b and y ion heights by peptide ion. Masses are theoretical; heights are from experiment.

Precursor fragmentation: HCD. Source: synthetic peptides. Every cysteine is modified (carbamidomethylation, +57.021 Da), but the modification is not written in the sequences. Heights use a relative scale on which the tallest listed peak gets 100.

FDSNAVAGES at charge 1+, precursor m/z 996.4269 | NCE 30
263.103|18% "b2"
350.135|15% "b3"
363.151|8% "y4"
462.219|8% "y5"
464.178|16% "b4"
535.215|100% "b5"
634.283|28% "b6"
705.320|11% "b7"
762.342|4% "b8"

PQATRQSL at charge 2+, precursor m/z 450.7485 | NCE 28
132.102|2% "y1"
219.134|3% "y2"
226.119|34% "b2"
297.156|6% "b3"
341.685|4% "b6²⁺"
385.201|10% "b7²⁺"
402.222|2% "y7²⁺"
503.294|4% "y4"
554.305|2% "b5"
604.341|15% "y5"
675.378|100% "y6"
682.363|2% "b6"
769.395|2% "b7"
803.437|62% "y7"

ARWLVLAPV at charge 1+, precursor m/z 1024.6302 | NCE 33
215.139|31% "y2"
228.146|36% "b2"
286.176|9% "y3"
414.225|20% "b3"
527.309|28% "b4"
626.377|44% "b5"
739.461|64% "b6"
810.498|100% "b7"
907.551|6% "b8"

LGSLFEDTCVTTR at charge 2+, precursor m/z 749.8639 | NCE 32
171.113|17% "b2"
175.119|7% "y1"
258.145|53% "b3"
276.167|6% "y2"
369.184|1% "y6²⁺"
371.229|5% "b4"
377.214|22% "y3"
476.283|8% "y4"
518.297|1% "b5"
564.753|4% "y9²⁺"
636.313|15% "y5"
737.361|41% "y6"
852.388|56% "y7"
981.431|92% "y8"
1128.499|100% "y9"
1241.583|9% "y10"
1328.615|5% "y11"
1385.637|8% "y12"